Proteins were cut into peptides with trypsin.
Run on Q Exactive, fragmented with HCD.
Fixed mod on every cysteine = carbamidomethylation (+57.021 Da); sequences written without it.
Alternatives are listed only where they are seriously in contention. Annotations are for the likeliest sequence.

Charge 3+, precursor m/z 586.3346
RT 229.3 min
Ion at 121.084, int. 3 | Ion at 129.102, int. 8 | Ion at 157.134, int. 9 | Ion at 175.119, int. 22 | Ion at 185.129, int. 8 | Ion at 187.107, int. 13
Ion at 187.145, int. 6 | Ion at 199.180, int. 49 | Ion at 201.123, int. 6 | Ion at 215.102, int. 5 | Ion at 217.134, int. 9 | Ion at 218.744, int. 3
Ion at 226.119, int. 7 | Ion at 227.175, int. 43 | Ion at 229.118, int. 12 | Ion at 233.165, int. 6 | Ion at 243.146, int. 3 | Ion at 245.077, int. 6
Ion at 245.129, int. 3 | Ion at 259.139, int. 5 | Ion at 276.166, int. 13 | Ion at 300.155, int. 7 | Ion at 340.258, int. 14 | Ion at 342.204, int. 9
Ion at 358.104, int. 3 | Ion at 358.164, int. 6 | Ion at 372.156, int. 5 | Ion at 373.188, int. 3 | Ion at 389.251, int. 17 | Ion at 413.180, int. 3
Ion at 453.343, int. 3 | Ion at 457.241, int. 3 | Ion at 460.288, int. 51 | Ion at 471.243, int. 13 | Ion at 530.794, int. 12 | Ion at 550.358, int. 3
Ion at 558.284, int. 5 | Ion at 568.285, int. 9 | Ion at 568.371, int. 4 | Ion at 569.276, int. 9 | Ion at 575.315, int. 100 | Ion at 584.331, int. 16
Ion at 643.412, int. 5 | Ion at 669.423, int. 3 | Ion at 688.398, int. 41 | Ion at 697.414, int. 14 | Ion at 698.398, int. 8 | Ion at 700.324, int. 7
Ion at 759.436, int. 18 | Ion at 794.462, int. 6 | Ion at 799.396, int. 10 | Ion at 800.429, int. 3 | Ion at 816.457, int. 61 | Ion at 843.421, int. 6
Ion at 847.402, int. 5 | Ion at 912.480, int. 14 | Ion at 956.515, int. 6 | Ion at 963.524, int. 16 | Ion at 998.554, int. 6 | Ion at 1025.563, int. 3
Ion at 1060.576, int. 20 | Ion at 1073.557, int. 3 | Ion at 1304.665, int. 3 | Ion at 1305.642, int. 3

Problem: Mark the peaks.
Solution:
* 175.119 = y1
* 276.166 = y2
* 389.251 = y3
* 460.288 = y4
* 575.315 = y5
* 688.398 = y6
* 759.436 = y7
* 816.457 = y8
* 963.524 = y9
* 1060.576 = y10
* 530.794 = y10^2
* 227.175 = b2
* 340.258 = b3
* 453.343 = b4
* 568.371 = b5
* 697.414 = b6
* 794.462 = b7
* 998.554 = b9
* 259.139 = y2-NH3
* 558.284 = y5-NH3
* 550.358 = b5-H2O
* 199.180 = a2
* 157.134 = internal-AL-CO
* 185.129 = internal-AL
* 201.123 = internal-LD-CO
* 217.134 = internal-PF-CO
* 229.118 = internal-LD
* 245.077 = internal-DE
* 245.129 = internal-PF
* 300.155 = internal-ALD
* 342.204 = internal-LLD
* 358.164 = internal-LDE
* 373.188 = internal-PFGA
* 471.243 = internal-LLDE

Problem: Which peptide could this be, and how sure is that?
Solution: LLLLDEPFGALDALTR (99%)

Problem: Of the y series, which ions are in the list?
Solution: y1, y2, y3, y4, y5, y6, y7, y8, y9 and y10.

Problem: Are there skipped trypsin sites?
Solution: No missed sites.

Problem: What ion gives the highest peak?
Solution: The peak at m/z 575.315 is assigned to y5, which represents the last 5 residues (DALTR), charge 1+.